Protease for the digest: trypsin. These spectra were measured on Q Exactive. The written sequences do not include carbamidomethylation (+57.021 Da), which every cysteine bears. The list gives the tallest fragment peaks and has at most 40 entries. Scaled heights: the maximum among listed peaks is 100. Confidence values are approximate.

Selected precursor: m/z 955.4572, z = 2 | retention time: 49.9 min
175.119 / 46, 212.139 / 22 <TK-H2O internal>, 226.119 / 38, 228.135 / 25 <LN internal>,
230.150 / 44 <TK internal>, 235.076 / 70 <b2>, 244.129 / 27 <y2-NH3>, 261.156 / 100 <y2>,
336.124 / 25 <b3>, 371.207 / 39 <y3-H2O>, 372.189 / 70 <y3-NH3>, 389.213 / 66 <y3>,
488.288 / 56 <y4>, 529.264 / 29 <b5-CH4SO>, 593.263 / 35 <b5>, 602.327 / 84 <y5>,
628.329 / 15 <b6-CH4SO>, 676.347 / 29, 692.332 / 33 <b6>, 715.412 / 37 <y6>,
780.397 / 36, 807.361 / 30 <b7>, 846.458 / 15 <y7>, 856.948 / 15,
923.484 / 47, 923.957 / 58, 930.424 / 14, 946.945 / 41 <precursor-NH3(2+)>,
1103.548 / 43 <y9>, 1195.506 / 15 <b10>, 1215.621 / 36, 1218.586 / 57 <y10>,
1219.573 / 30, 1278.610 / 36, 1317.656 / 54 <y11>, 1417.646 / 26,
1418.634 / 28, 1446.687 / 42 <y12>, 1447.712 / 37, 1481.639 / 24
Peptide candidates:
* M[Oxidation]STKEVDEQMLNVQNK (confidence 70%)
* M[Oxidation]STKEVDEQMINVQNK (confidence 30%)
Leucine and isoleucine cannot be told apart here.